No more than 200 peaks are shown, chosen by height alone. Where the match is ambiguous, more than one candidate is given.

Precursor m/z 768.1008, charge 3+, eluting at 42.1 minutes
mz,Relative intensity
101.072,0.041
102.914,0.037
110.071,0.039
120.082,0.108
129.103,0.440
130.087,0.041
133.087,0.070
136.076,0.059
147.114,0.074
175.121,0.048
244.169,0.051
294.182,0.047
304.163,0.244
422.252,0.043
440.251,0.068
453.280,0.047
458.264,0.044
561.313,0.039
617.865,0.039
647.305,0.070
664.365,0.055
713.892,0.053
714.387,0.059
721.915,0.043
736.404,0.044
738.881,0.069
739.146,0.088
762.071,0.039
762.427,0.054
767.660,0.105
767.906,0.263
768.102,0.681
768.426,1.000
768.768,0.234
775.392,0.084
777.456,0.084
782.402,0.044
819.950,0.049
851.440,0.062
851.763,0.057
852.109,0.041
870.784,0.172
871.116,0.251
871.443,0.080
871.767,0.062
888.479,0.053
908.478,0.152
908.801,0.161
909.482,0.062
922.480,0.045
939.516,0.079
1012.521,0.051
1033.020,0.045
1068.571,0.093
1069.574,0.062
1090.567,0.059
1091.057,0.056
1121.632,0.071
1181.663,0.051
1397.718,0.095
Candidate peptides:
1. AIQRLIEDELSEKILEGAFK	highly likely
Modified residues: none | Molecular formula: C103H172N26O33 | Precursor mass error: +9.8 ppm | Matched intensity: 27% | Bonds covered: 8 of 19 | Protein: ATP-dependent Clp protease ATP-binding subunit signature (DEACI_0692, A0A8S0VVS2) | Protein positions: 777-796 | Species: Acididesulfobacillus acetoxydans | Observed mass: 2301.281 Da | Order not shown by the fragments: A1-D8, S11-E12, L15-A18
Fragment ions:
ion	m/z
immonium Q	101.07
immonium F	120.08
y1-H2O+	129.10
y1-NH3+	130.09
y1+	147.11
y2+	294.18
y8++	453.28
int(LSEK)	458.26
y10++	561.31
y11++	617.87
y6+	664.37
precursor-NH3+++	762.43
y7+	777.46
b14++	819.95
y16-H2O++	908.48
b8+	939.52
b9+	1068.57
b9+ iso1	1069.57
y10+	1121.63
b10+	1181.66
b12+	1397.72

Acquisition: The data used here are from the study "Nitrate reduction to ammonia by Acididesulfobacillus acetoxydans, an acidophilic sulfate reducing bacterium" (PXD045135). Species: Acididesulfobacillus acetoxydans. Conditions of this sample: strain: DSM 29876; material: cells; medium: anoxic basal medium with glycerol and yeast extract; time: mid-exponential phase; treatment: sulfate as electron acceptor (20 mM sulfate). Proteins were cut into peptides with trypsin. The measurements used Orbitrap Exploris 480 as the mass spectrometer and HCD for fragmentation.